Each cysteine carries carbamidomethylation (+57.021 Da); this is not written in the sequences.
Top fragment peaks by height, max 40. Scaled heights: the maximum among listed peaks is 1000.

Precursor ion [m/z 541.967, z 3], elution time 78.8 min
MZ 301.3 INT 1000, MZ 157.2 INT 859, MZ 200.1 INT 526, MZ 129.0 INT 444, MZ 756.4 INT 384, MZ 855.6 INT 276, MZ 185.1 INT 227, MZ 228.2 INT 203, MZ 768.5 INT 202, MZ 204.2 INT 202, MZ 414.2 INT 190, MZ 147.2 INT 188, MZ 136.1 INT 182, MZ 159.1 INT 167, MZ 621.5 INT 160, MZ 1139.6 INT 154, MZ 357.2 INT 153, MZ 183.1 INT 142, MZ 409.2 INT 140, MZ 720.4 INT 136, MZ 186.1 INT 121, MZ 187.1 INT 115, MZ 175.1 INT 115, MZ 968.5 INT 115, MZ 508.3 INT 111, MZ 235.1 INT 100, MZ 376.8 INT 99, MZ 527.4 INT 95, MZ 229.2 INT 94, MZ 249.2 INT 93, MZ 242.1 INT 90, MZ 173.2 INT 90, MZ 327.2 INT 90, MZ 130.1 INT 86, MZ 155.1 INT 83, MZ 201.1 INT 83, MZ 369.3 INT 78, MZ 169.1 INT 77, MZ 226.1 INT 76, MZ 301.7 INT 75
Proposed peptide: ALDDLKDTPQLLPGK
Estimated confidence: 99%
Chemical formula: C72H122N18O24; Explained intensity: 45%; Backbone bonds with an ion: 8 of 14; Protein match: protein disulfide-isomerase (AB1Y20_015103, A0AB34K0D5); Species: Prymnesium parvum; Observed mass: 1622.879 Da; Stretches of unproven order: A1-L2, D3-K6, D7-T8, P9-Q10
Peaks accounted for: 129.0 y1-H2O, 147.2 y1, 157.2 a2, 185.1 b2, 204.2 y2, 301.3 y3, 376.8 y7++, 414.2 y4, 527.4 y5, 720.4 y13++, 968.5 y9

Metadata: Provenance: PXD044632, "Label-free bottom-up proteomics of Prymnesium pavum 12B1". Species sampled: Prymnesium parvum. Recorded for this sample: strain: 12B1; material: lyophilized cell pellet; extract: tryptic peptides (urea/SDS lysate). Proteins were cut into peptides with trypsin. Fragmentation by HCD; spectra measured on Orbitrap Fusion. Fragments were measured at unit resolution, so match them within 0.5 m/z.